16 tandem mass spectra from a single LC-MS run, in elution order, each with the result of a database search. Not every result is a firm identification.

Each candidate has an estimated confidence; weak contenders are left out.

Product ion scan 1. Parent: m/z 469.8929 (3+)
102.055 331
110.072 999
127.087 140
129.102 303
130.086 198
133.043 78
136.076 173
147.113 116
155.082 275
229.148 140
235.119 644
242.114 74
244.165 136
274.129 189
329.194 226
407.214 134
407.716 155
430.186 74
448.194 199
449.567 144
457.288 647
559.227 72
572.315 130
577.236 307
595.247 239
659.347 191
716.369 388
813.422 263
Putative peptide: HPGSSEPGSDGPRK
Conf.: 99%
Lower-ranked matches: none
Precursor error: +2.1 ppm | Matched intensity: 85% | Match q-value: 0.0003
Fragment ions: 147.113 y(1) | 457.288 y(4) | 229.148 y(4)(2+) | 572.315 y(5) | 659.347 y(6) | 716.369 y(7) | 813.422 y(8) | 407.214 y(8)(2+) | 235.119 b(2) | 595.247 b(6) | 129.102 y(1)-H2O | 130.086 y(1)-NH3 | 274.129 b(3)-H2O | 448.194 b(5)-H2O | 577.236 b(6)-H2O | 127.087 int. PG-CO | 155.082 int. PG | 242.114 int. PGS | 102.055 E immonium | 110.072 H immonium

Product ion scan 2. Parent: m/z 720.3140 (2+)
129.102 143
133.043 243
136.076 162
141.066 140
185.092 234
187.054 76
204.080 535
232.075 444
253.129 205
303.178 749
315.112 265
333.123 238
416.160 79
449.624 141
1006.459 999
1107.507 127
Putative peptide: C[Carbamidomethyl]ATTPSFEQDQR
Conf.: 85%
Lower-ranked matches: none
Precursor error: -0.9 ppm | Matched intensity: 82% | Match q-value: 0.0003 | Specificity: one end was not made by the enzyme
Fragment ions: 303.178 y(2) | 1006.459 y(8) | 1107.507 y(9) | 232.075 b(2) | 333.123 b(3) | 315.112 b(3)-H2O | 416.160 b(4)-H2O | 133.043 a(1) | 204.080 a(2) | 185.092 int. PS

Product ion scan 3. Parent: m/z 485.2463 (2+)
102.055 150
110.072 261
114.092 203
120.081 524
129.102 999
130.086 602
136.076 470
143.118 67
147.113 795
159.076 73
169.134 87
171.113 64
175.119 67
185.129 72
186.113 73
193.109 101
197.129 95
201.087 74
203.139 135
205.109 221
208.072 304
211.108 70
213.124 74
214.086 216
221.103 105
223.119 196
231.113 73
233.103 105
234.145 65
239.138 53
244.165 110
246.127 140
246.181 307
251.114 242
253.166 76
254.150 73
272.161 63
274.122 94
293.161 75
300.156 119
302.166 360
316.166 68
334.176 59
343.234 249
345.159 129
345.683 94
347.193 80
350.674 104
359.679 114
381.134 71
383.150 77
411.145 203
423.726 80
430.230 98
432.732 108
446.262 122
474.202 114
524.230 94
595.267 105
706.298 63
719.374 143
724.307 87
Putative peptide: [Delta:H(2)C(2)]-SHC[Carbamidomethyl]IAEVK
Conf.: 90%
Lower-ranked matches: none
Precursor error: +3.2 ppm | Matched intensity: 48% | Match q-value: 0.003
Fragment ions: 147.113 y(1) | 246.181 y(2) | 446.262 y(4) | 719.374 y(6) | 251.114 b(2) | 411.145 b(3) | 524.230 b(4) | 595.267 b(5) | 724.307 b(6) | 129.102 y(1)-H2O | 130.086 y(1)-NH3 | 233.103 b(2)-H2O | 706.298 b(6)-H2O | 223.119 a(2) | 383.150 a(3) | 300.156 int. AEV | 345.159 int. C[Carbamidomethyl]IA | 474.202 int. C[Carbamidomethyl]IAE | 102.055 E immonium | 110.072 H immonium

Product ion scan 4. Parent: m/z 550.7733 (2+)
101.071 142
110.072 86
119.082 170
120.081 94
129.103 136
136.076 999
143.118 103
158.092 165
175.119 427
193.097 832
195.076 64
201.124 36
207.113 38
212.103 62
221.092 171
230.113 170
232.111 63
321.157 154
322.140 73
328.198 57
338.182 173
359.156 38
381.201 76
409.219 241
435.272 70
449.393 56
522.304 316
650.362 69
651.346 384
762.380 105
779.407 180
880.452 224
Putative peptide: GYTQQ[Deamidated]LAYR
Conf.: 90%
Lower-ranked matches: GYTQ[Deamidated]QLAYR (5%)
Precursor error: +2.0 ppm | Matched intensity: 81% | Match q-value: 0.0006
Fragment ions, taking the likeliest candidate: 175.119 y(1) | 338.182 y(2) | 409.219 y(3) | 522.304 y(4) | 651.346 y(5) | 779.407 y(6) | 880.452 y(7) | 221.092 b(2) | 322.140 b(3) | 158.092 y(1)-NH3 | 321.157 y(2)-NH3 | 762.380 y(6)-NH3 | 193.097 a(2) | 212.103 int. TQ-H2O | 230.113 int. TQ | 359.156 int. TQQ[Deamidated] | 101.071 Q immonium | 136.076 Y immonium

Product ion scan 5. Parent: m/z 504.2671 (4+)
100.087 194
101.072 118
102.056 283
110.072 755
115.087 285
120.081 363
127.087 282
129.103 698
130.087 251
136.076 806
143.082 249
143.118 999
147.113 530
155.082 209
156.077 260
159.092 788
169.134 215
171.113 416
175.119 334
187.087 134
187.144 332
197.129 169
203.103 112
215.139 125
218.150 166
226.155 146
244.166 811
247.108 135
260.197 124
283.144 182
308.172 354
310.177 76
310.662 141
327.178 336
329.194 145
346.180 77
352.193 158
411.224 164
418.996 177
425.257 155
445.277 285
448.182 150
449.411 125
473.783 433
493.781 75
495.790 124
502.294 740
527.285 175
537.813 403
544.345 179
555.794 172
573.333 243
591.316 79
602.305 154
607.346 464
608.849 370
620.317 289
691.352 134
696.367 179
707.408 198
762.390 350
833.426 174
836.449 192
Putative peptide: VAHPNTAAAAGPVVRPC[Carbamidomethyl]P[Oxidation]GR
Conf.: 30%
Lower-ranked matches: VAHPNTAAAAGP[Oxidation]VVRPC[Carbamidomethyl]PGR (20%); VAHPNTAAAAGPVVRP[Oxidation]C[Carbamidomethyl]PGR (20%)
Fragment ions, taking the likeliest candidate: 175.119 y(1) | 527.285 y(9)(2+) | 555.794 y(10)(2+) | 591.316 y(11)(2+) | 171.113 b(2) | 308.172 b(3) | 620.317 b(6) | 310.662 b(6)(2+) | 691.352 b(7) | 346.180 b(7)(2+) | 762.390 b(8) | 833.426 b(9) | 327.178 y(3)-H2O | 602.305 b(6)-H2O | 143.118 a(2) | 110.072 H immonium

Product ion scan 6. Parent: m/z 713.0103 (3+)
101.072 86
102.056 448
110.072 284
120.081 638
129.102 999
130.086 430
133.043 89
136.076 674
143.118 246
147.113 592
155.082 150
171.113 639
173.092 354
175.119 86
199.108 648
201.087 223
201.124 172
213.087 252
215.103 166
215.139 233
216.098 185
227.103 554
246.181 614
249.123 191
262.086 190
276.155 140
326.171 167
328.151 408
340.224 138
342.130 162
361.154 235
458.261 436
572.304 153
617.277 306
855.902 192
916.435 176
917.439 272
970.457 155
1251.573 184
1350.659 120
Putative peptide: TPEVTC[Carbamidomethyl]VVVDVSQENPDVK with a sodium ion in place of a proton (+21.982 Da); the site is not settled
Conf.: 90%
Lower-ranked matches: none
Fragment ions: 147.113 y(1) | 246.181 y(2) | 458.261 y(4) | 572.304 y(5) | 916.435 y(8) | 1251.573 y(11) | 1350.659 y(12) | 855.902 y(15)(2+) | 199.108 b(2) | 328.151 b(3) | 129.102 y(1)-H2O | 130.086 y(1)-NH3 | 171.113 a(2) | 326.171 int. PEV | 361.154 int. VTC[Carbamidomethyl] | 101.072 Q immonium | 102.056 E immonium | 133.043 C(cam) immonium

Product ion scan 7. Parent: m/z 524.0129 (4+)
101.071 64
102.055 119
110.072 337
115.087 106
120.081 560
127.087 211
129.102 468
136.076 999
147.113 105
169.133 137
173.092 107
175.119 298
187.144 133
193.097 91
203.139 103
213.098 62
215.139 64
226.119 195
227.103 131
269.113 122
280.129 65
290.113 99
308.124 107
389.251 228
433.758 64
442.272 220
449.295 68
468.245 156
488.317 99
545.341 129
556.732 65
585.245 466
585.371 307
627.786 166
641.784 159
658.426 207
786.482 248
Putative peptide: YTC[Carbamidomethyl]HVQH[Carbamidomethyl]EGLPEPVTLR
Conf.: 15%
Lower-ranked matches: YTC[Carbamidomethyl]H[Carbamidomethyl]VQHEGLPEPVTLR (10%); [Carbamidomethyl]-YTC[Carbamidomethyl]HVQHEGLPEPVTLR (10%)
Fragment ions, taking the likeliest candidate: 175.119 y(1) | 389.251 y(3) | 488.317 y(4) | 585.371 y(5) | 556.732 b(8)(2+) | 585.245 b(9)(2+) | 641.784 b(10)(2+) | 187.144 int. TL-CO | 215.139 int. TL | 227.103 int. PE | 101.071 Q immonium | 102.055 E immonium | 110.072 H immonium | 136.076 Y immonium

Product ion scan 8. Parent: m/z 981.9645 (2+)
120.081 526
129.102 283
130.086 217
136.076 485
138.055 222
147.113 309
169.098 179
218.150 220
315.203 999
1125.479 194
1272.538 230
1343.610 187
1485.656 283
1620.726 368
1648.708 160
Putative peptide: C[Carbamidomethyl]PFPSRPEN[Ammonia-loss]GFVNYPAK
Conf.: 30%
Lower-ranked matches: none
Fragment ions: 147.113 y(1) | 218.150 y(2) | 315.203 y(3) | 1125.479 b(10) | 1272.538 b(11) | 1485.656 b(13) | 1648.708 b(14) | 129.102 y(1)-H2O | 130.086 y(1)-NH3 | 1620.726 a(14) | 169.098 int. PA | 120.081 F immonium | 136.076 Y immonium

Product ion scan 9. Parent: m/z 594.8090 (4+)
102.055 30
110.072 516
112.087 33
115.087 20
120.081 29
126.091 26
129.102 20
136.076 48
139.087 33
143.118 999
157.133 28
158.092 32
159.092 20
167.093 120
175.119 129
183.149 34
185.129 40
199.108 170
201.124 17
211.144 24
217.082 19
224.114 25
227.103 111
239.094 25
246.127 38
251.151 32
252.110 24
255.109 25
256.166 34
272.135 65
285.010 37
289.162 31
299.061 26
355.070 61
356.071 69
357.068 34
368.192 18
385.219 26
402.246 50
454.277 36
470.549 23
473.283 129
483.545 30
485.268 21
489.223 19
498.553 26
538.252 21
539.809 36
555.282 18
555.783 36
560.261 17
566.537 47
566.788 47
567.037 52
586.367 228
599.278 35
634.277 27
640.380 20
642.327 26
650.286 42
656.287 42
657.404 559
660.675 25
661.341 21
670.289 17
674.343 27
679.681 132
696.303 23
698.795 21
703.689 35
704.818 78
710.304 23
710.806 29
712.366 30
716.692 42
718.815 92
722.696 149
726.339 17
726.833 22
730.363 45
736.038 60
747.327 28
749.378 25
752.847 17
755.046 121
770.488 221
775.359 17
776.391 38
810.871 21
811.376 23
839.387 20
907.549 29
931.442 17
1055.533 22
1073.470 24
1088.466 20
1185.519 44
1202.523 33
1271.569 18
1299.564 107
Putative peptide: LPESERLPC[Carbamidomethyl]SE[Carbamidomethyl]NHLALALNR
Conf.: 40%
Lower-ranked matches: LPESERLPC[Carbamidomethyl]SENH[Carbamidomethyl]LALALNR (20%)
Fragment ions, taking the likeliest candidate: 175.119 y(1) | 289.162 y(2) | 402.246 y(3) | 473.283 y(4) | 586.367 y(5) | 657.404 y(6) | 770.488 y(7) | 907.549 y(8) | 454.277 y(8)(2+) | 776.391 y(13)(2+) | 679.681 y(17)(3+) | 722.696 y(18)(3+) | 755.046 y(19)(3+) | 566.537 y(19)(4+) | 211.144 b(2) | 712.366 b(6) | 158.092 y(1)-NH3 | 272.135 y(2)-NH3 | 385.219 y(3)-NH3 | 640.380 y(6)-NH3 | 538.252 b(5)-H2O | 726.339 b(12)-H2O(2+) | 183.149 a(2) | 157.133 int. LA-CO | 185.129 int. LA | 199.108 int. PE-CO | 217.082 int. ES | 224.114 int. NH-CO | 227.103 int. PE | 251.151 int. HL | 252.110 int. NH | 256.166 int. ALA | 599.278 int. PESER | 102.055 E immonium | 110.072 H immonium | 112.087 R-NH3 immonium | 566.788 y(19)(4+) isotope | 567.037 y(19)(4+) 2nd isotope

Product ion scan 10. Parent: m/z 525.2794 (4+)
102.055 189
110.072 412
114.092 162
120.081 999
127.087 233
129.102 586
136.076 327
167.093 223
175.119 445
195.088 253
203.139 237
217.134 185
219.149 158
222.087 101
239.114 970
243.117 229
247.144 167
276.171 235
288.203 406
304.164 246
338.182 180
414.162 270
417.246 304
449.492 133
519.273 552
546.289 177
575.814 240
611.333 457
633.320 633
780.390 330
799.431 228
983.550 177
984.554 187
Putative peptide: THVESLRVN[Deamidated]LAPFSEELR
Conf.: 90%
Lower-ranked matches: none
Precursor error: +1.4 ppm | Matched intensity: 59% | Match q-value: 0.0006
Fragment ions: 175.119 y(1) | 288.203 y(2) | 417.246 y(3) | 546.289 y(4) | 633.320 y(5) | 780.390 y(6) | 239.114 b(2) | 338.182 b(3) | 519.273 b(9)(2+) | 575.814 b(10)(2+) | 611.333 b(11)(2+) | 102.055 E immonium | 110.072 H immonium | 120.081 F immonium

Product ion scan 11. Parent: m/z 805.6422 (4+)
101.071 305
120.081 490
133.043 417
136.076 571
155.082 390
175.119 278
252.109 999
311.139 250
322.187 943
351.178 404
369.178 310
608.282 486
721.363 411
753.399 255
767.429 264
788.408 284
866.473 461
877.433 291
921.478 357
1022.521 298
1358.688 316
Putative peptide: [Carbamidomethyl]-GHVLFRPTVGQQQSC[Carbamidomethyl]PTC[Carbamidomethyl]STSLLNGDFR
Conf.: 30%
Lower-ranked matches: GH[Carbamidomethyl]VLFRPTVGQQQSC[Carbamidomethyl]PTC[Carbamidomethyl]STSLLNGDFR (5%)
Fragment ions, taking the likeliest candidate: 175.119 y(1) | 322.187 y(2) | 608.282 y(5) | 721.363 y(6) | 921.478 y(8) | 1022.521 y(9) | 252.109 b(2) | 351.178 b(3) | 767.429 b(6) | 753.399 b(13)(2+) | 788.408 b(14)-NH3(2+) | 101.071 Q immonium | 120.081 F immonium | 133.043 C(cam) immonium

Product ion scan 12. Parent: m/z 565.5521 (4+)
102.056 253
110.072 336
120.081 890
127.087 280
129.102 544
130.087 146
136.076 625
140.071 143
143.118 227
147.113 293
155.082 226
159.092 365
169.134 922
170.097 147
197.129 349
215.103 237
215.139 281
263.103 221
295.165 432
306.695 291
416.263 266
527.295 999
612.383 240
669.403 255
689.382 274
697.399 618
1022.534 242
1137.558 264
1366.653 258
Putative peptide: LREQLGPVTQDFWDKLE[Carbamidomethyl]K
Conf.: 20%
Lower-ranked matches: LREQLGPVTQDFWD[Carbamidomethyl]KLEK (15%)
Fragment ions, taking the likeliest candidate: 147.113 y(1) | 689.382 y(5) | 1022.534 y(7) | 1137.558 y(8) | 1366.653 y(10) | 527.295 b(4) | 697.399 b(6) | 129.102 y(1)-H2O | 130.087 y(1)-NH3 | 127.087 b(2)-NH3(2+) | 669.403 a(6) | 155.082 int. GP | 169.134 int. PV-CO | 197.129 int. PV | 263.103 int. DF | 102.056 E immonium | 120.081 F immonium | 159.092 W immonium

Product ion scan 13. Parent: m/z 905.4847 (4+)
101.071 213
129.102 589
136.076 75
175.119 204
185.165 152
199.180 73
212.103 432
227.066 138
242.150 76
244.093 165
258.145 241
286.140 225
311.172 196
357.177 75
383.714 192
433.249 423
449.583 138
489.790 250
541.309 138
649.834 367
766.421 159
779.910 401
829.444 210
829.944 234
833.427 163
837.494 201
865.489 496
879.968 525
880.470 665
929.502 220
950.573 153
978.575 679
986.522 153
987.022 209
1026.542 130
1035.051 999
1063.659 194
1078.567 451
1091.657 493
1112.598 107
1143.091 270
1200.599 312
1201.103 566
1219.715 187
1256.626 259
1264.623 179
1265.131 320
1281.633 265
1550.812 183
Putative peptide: [Carbamidomethyl]-VEVRPQVLIQDESPNVTVFIPPRDAFTGPGQR
Conf.: 60%
Lower-ranked matches: VE[Carbamidomethyl]VRPQVLIQDESPNVTVFIPPRDAFTGPGQR (15%)
Fragment ions, taking the likeliest candidate: 175.119 y(1) | 833.427 y(8) | 649.834 y(12)(2+) | 779.910 y(14)(2+) | 829.444 y(15)(2+) | 879.968 y(16)(2+) | 929.502 y(17)(2+) | 986.522 y(18)(2+) | 1035.051 y(19)(2+) | 1078.567 y(20)(2+) | 1143.091 y(21)(2+) | 1200.599 y(22)(2+) | 1264.623 y(23)(2+) | 286.140 b(2) | 541.309 b(4) | 766.421 b(6) | 383.714 b(6)(2+) | 865.489 b(7) | 433.249 b(7)(2+) | 978.575 b(8) | 489.790 b(8)(2+) | 1091.657 b(9) | 1219.715 b(10) | 1550.812 b(13) | 1281.633 y(12)-NH3 | 1026.542 y(19)-NH3(2+) | 311.172 b(5)-NH3(2+) | 129.102 a(1) | 258.145 a(2) | 837.494 a(7) | 950.573 a(8) | 1063.659 a(9) | 212.103 int. PN | 242.150 int. IQ | 244.093 int. QD | 357.177 int. IQD | 101.071 Q immonium | 829.944 y(15)(2+) isotope | 880.470 y(16)(2+) isotope | 987.022 y(18)(2+) isotope | 1201.103 y(22)(2+) isotope | 1265.131 y(23)(2+) isotope

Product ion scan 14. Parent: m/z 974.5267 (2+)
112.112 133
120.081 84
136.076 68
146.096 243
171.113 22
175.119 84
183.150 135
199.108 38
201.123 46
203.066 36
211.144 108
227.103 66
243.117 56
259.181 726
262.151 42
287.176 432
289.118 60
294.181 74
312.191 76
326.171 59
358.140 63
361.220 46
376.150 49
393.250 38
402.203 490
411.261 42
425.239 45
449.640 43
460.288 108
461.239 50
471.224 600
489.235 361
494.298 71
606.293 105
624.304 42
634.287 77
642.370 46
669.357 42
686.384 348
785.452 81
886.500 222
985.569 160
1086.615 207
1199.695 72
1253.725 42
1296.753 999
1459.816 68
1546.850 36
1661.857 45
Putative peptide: [Delta:H(2)C(2)]-LFDSYPITVTVPEVVSR
Conf.: 90%
Lower-ranked matches: none
Precursor error: +1.8 ppm | Matched intensity: 87% | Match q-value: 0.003
Fragment ions: 175.119 y(1) | 262.151 y(2) | 361.220 y(3) | 460.288 y(4) | 686.384 y(6) | 785.452 y(7) | 886.500 y(8) | 985.569 y(9) | 1086.615 y(10) | 1199.695 y(11) | 1296.753 y(12) | 1459.816 y(13) | 1546.850 y(14) | 287.176 b(2) | 402.203 b(3) | 489.235 b(4) | 669.357 y(6)-NH3 | 471.224 b(4)-H2O | 634.287 b(5)-H2O | 112.112 a(1) | 259.181 a(2) | 461.239 a(4) | 183.150 int. PI-CO | 199.108 int. PE-CO | 201.123 int. TV | 203.066 int. DS | 211.144 int. PI | 227.103 int. PE | 294.181 int. PIT-H2O | 312.191 int. PIT | 326.171 int. VPE | 411.261 int. PITV | 425.239 int. VPEV | 120.081 F immonium | 136.076 Y immonium

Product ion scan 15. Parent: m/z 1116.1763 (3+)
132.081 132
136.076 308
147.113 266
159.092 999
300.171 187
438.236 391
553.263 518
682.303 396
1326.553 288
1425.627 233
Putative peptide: YADQDQNSIC[Carbamidomethyl]NSLLWLVENC[Carbamidomethyl]QLEN[Deamidated]GSFK
Conf.: 60%
Lower-ranked matches: none
Fragment ions: 147.113 y(1) | 438.236 y(4) | 553.263 y(5) | 682.303 y(6) | 1326.553 y(11) | 1425.627 y(12) | 300.171 int. LW | 136.076 Y immonium | 159.092 W immonium

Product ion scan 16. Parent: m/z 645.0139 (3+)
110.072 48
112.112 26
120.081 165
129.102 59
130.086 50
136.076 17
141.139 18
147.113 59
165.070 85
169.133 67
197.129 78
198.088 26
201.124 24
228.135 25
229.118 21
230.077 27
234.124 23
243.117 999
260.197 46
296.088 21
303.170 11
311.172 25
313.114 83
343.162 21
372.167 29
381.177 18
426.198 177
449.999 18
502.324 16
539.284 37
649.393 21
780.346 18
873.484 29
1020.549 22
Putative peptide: [Delta:H(2)C(2)]-IGNDLLNFFSHFIELK
Conf.: 90%
Lower-ranked matches: none
Precursor error: +2.8 ppm | Matched intensity: 41% | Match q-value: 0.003
Fragment ions: 147.113 y(1) | 260.197 y(2) | 502.324 y(4) | 649.393 y(5) | 873.484 y(7) | 1020.549 y(8) | 197.129 b(2) | 311.172 b(3) | 426.198 b(4) | 539.284 b(5) | 129.102 y(1)-H2O | 130.086 y(1)-NH3 | 112.112 a(1) | 169.133 a(2) | 343.162 int. NDL | 372.167 int. FSH | 110.072 H immonium | 120.081 F immonium

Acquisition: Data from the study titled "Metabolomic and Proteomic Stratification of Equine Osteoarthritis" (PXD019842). Species: Equus caballus. The sample: material: synovial fluid; extract: ProteoMiner depleted. The protein sample was treated with trypsin for digestion. Analysis was carried out on Q Exactive.